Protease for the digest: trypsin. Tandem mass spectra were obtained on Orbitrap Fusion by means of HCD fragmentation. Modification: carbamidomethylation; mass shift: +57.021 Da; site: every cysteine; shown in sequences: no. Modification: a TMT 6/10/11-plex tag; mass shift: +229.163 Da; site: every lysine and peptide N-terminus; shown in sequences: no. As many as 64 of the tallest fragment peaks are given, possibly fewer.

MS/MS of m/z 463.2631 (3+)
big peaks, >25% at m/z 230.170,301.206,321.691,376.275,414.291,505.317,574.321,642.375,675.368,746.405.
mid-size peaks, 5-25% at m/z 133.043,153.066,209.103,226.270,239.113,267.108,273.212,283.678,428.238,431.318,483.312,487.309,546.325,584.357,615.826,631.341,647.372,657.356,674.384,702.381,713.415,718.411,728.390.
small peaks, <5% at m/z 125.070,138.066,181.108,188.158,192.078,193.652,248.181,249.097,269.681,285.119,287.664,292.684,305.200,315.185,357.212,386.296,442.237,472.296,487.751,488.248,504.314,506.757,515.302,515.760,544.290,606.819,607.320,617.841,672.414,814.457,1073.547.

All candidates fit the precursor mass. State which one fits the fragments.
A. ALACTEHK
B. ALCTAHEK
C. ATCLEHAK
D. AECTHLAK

Choose B, ALCTAHEK.

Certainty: 0.99
Peak labels:
  133.04 immonium C(cam)
  181.11 AH-CO internal
  209.10 AH internal
  230.17 intact tag
  239.11 HE-CO internal
  249.10 HE-H2O internal
  267.11 HE internal
  273.21 a1
  301.21 b1
  321.69 y3^2+
  357.21 y4^2+
  376.28 y1
  386.30 a2
  414.29 b2
  442.24 b6^2+
  487.31 y2-H2O
  487.75 y6^2+
  505.32 y2
  506.76 b7^2+
  544.29 y7^2+
  546.33 a3
  574.32 b3
  642.38 y3
  647.37 a4
  657.36 b4-H2O
  675.37 b4
  713.42 y4
  718.41 a5
  728.39 b5-H2O
  746.41 b5
  814.46 y5